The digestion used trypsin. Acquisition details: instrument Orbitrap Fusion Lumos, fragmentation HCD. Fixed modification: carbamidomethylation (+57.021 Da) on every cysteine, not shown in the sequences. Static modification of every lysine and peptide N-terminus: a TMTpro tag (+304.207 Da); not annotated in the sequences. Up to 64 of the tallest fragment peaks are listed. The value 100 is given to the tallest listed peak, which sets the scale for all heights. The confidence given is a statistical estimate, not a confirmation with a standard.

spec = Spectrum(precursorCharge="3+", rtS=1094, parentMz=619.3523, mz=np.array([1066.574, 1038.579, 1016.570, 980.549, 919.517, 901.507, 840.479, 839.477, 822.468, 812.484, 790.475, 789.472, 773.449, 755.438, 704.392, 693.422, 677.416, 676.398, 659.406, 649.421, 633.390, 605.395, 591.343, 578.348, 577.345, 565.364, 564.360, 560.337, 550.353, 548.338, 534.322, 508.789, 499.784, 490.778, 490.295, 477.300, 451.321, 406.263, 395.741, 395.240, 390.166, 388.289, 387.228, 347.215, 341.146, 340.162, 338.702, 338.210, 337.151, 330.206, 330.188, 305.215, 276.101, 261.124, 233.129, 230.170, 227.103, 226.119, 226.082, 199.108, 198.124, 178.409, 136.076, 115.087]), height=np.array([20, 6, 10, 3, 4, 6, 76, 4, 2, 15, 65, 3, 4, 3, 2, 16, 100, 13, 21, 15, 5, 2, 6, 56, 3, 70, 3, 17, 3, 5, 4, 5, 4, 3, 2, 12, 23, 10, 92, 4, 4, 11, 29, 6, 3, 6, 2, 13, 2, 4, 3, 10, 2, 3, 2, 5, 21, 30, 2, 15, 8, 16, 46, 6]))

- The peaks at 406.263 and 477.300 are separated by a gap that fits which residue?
  Subtraction gives 71.037, which matches the residue mass of alanine (A) (71.037).

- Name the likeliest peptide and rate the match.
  {"TATVYPEPQNK": "confident"}

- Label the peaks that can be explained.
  {"y1 +K": 451.32, "y2 +N": 565.36, "y3 +Q": 693.42, "y3 2+": 347.22, "y4 +P": 790.48, "y4 2+": 395.74, "y5 +E": 919.52, "y6 +P": 1016.57, "y6 2+": 508.79, "b1 +T": 406.26, "b2 +A": 477.30, "b3 +T": 578.35, "b4 +V": 677.42, "b5 +Y": 840.48, "b7 +PE": 1066.57, "y2-NH3": 548.34, "y3-NH3": 676.40, "y3-NH3 2+": 338.70, "y4-NH3": 773.45, "y4-NH3 2+": 387.23, "y5-H2O": 901.51, "y6-H2O 2+": 499.78, "b3-H2O": 560.34, "b4-H2O": 659.41, "b5-H2O": 822.47, "a3": 550.35, "a4": 649.42, "a5": 812.48, "a7": 1038.58, "PQ-CO internal": 198.12, "PE-CO internal": 199.11, "PQ internal": 226.12, "PE internal": 227.10, "YP-CO internal": 233.13, "YP internal": 261.12, "PQN internal": 340.16, "YPE internal": 390.17, "imm Y": 136.08, "whole tag": 305.22}

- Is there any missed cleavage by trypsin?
  Count: 0.

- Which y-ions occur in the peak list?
  y1, y2, y3, y4, y5 and y6.